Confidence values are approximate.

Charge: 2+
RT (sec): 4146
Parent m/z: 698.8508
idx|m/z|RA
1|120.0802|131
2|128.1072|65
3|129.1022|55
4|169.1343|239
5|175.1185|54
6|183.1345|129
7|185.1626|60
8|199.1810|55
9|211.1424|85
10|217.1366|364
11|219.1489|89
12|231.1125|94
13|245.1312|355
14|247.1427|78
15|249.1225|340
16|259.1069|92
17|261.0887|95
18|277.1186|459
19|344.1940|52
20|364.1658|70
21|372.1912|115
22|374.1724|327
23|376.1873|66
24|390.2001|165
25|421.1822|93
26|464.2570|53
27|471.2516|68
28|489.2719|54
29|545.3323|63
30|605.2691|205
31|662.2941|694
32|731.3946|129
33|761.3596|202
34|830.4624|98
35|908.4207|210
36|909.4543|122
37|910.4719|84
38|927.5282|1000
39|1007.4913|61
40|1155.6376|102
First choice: EFIVFVGPSGC(cam)GK (0.99)
Mods: carbamidomethylation on C11
Monoisotopic mass: 1395.6857 Da
Precursor mass error: +1.0 ppm
Matched intensity: 46%
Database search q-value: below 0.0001
Protein: Sugar ABC transporter, ATP-binding protein (msmK, A0A0H2UQW6)
Position in protein: 32-44
Organism: Streptococcus pneumoniae
Precursor neutral mass: 1395.687 Da
Order not fixed by the main ion series: E1-F2, P8-S9, C11-K13
Marked peaks: 120.0802 (imm(F)); 129.1022 (y1-18); 219.1489 (int(VF-28)); 247.1427 (int(VF)); 249.1225 (a2); 259.1069 (b2-18); 277.1186 (b2); 364.1658 (y3); 372.1912 (b3-18); 390.2001 (b3); 421.1822 (y4); 471.2516 (b4-18); 489.2719 (b4); 605.2691 (y6); 662.2941 (y7); 761.3596 (y8); 908.4207 (y9); 1007.4913 (y10)

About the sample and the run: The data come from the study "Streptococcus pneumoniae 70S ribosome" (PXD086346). The sample analysed here came from Streptococcus pneumoniae TIGR4. Recorded for this sample: strain: TIGR4; material: purified 70S ribosome; genotype: wild type; extract: in-gel trypsin digest, three gel slices. Enzyme used for proteolysis: trypsin. The instrument in this experiment was Q Exactive HF.